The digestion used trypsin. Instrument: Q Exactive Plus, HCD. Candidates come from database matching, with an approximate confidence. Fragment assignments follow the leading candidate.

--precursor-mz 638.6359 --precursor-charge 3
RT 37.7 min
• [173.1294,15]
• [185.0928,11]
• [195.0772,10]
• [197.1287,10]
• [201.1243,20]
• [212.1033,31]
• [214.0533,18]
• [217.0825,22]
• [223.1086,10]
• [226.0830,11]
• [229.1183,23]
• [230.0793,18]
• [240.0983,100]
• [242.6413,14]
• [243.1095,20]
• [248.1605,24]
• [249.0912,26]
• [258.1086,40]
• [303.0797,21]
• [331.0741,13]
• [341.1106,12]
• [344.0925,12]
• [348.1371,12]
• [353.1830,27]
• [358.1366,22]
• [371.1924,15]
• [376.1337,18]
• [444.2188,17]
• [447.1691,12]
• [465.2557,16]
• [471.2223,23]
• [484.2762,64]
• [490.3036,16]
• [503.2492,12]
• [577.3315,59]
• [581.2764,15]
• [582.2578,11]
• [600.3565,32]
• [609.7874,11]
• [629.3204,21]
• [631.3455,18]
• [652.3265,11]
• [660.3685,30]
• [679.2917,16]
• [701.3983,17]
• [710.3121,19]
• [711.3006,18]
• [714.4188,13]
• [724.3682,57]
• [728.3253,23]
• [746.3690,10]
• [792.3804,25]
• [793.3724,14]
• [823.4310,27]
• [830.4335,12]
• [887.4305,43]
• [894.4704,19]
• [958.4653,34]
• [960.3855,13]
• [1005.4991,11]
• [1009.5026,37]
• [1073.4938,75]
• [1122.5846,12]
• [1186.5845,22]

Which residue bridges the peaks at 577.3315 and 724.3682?
The gap equals 147.0367 and corresponds to methionine (M) with oxidation, which has a residue mass of 147.0354.

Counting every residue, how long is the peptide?
Number of residues: 15.

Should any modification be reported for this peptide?
Yep: oxidation on M11 and a diglycine remnant of ubiquitin on K13.

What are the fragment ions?
248.1605 is y2, 490.3036 is y3, 577.3315 is y4, 724.3682 is y5, 887.4305 is y6, 444.2188 is y6++, 958.4653 is y7, 1073.4938 is y8, 1186.5845 is y9, 258.1086 is b2, 371.1924 is b3, 728.3253 is b6, 660.3685 is y5-CH4SO, 823.4310 is y6-CH4SO, 894.4704 is y7-CH4SO, 471.2223 is y7-NH3++, 1009.5026 is y8-CH4SO, 1122.5846 is y9-CH4SO, 240.0983 is b2-H2O, 353.1830 is b3-H2O, 582.2578 is b5-H2O, 710.3121 is b6-H2O, 711.3006 is b6-NH3, 201.1243 is int(LD-CO), 229.1183 is int(LD), 230.0793 is int(DN), 243.1095 is int(NQ), 358.1366 is int(DNQ)

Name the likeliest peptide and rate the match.
EQLDNQLDAYM(ox)SK(gg)TK
Posterior probability: 98%

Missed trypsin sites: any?
No site was missed.

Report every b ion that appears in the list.
b2, b3 and b6.

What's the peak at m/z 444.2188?
m/z: 444.2188 | Ion: y6++ | Description: the last 6 residues (YMSKTK), charge 2+